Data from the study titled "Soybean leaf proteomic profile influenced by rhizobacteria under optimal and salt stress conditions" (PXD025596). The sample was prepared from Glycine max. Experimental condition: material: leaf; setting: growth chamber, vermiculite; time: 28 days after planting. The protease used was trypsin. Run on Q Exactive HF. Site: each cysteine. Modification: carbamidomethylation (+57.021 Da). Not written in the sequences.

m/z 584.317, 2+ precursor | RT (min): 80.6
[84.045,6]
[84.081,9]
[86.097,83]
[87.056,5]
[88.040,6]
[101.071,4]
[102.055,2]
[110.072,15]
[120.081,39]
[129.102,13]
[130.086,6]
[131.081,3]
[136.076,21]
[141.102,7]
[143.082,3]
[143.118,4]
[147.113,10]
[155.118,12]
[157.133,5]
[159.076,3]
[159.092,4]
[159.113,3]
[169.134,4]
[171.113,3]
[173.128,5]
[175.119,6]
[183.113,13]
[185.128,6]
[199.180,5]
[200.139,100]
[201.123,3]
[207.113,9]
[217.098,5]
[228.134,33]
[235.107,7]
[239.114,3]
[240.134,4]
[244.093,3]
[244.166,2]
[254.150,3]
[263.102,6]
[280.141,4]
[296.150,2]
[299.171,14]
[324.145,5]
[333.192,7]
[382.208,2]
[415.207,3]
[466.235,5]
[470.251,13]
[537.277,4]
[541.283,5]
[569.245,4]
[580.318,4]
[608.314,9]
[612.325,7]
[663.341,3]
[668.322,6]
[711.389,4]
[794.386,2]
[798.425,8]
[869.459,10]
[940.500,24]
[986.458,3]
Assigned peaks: y1 (147.113), y2 (333.192), y3 (470.251), y4 (541.283), y5 (612.325), y6 (711.389), y7 (798.425), y8 (869.459), y9 (940.500), b2 (228.134), b3 (299.171), y1-H2O (129.102), y1-NH3 (130.086), a1 (87.056), a2 (200.139), internal AS-CO (131.081), internal AA (143.082), internal VA-CO (143.118), internal IA-CO (157.133), internal AS (159.076), internal VA (171.113), internal IA (185.128), internal AAH (280.141), internal HW-CO (296.150), internal HW (324.145), Imm-K-NH3 (84.081), Imm-L/I (86.097), Imm-H (110.072), Imm-W (159.092)
Top hit: NIAASVAAHWK
Estimated probability: 99%
Calculated monoisotopic mass: 1166.6196 Da | Intensity explained: 65% | Cleavages seen: 9 of 10 | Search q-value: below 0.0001 | Precursor neutral mass: 1166.619 Da | Residues whose order the peaks leave open: N1-I2